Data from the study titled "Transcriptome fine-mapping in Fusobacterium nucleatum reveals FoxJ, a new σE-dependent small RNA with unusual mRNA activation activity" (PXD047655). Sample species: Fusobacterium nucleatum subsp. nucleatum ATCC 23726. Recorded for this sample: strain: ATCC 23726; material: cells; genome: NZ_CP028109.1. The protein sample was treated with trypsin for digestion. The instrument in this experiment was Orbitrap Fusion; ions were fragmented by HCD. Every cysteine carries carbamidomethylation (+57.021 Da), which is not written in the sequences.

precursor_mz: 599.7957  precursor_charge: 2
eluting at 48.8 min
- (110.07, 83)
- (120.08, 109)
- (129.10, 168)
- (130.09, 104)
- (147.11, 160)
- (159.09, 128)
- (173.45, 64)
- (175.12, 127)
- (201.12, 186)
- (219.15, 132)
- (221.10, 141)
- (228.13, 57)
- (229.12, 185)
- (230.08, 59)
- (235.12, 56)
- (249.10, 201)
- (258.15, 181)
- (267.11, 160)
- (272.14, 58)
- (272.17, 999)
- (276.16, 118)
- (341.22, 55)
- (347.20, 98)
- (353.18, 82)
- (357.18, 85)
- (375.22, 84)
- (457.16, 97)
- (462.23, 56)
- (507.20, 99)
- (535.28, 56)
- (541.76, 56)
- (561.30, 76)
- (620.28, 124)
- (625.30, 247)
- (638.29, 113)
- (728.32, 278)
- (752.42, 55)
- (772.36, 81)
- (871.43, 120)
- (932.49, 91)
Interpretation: EHGSNIWVEK
Reliability: 99%
Alternatives: none
Modifications: none
Elemental formula: C53H79N15O17
Theoretical neutral mass: 1197.5778 Da
Mass error: -0.8 ppm
Species: Fusobacterium nucleatum
Precursor neutral mass: 1197.577 Da
Order taken from the database: G3-I6
Labelled peaks:
110.07 → imm(H)
129.10 → y1-H2O+
130.09 → y1-NH3+
147.11 → y1+
159.09 → imm(W)
249.10 → b2-H2O+
258.15 → y2-H2O+
267.11 → b2+
276.16 → y2+
375.22 → y3+
507.20 → b5-H2O+
535.28 → y9++
561.30 → y4+
620.28 → b6-H2O+
638.29 → b6+
932.49 → y8+